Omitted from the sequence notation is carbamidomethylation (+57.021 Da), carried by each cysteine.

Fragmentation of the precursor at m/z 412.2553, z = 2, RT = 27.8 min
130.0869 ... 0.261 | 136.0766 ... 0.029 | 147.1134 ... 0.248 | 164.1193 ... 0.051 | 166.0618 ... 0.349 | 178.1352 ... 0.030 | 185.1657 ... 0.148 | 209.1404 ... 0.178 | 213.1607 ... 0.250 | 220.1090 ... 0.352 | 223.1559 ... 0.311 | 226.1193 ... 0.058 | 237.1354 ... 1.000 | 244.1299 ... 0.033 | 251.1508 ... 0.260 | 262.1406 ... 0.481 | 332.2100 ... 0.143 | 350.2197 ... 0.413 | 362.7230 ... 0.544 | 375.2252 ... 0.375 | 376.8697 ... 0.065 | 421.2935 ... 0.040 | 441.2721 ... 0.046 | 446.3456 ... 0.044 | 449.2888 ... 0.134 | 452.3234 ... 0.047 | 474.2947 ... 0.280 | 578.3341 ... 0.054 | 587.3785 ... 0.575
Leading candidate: VHIVIDK
Posterior probability: 99%
Mods: none
Formula: C38H66N10O10
Calculated monoisotopic mass: 822.4963 Da
Error: -0.4 ppm
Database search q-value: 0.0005
Protein: Titin (Ttn, A2ASS6)
Location: 2407-2413
Species: Mus musculus
Annotated peaks:
147.1134: y1 +K
262.1406: y2 +D
375.2252: y3 +I
474.2947: y4 +V
587.3785: y5 +I
362.7230: y6^2+ +H
237.1354: b2 +VH
350.2197: b3 +I
449.2888: b4 +V
130.0869: y1-17
244.1299: y2-18
332.2100: b3-18
209.1404: a2
421.2935: a4
185.1657: int. IV-28
213.1607: int. IV
223.1559: int. HI-28
251.1508: int. HI
441.2721: int. IVID

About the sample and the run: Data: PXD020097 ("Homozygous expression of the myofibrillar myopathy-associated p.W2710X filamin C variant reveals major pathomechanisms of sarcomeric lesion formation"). The material is from Mus musculus. Sample details: material: soleus muscle fiber sarcoplasm, laser-microdissected; extract: tryptic digest. The digest was prepared with trypsin. Recorded on Q Exactive.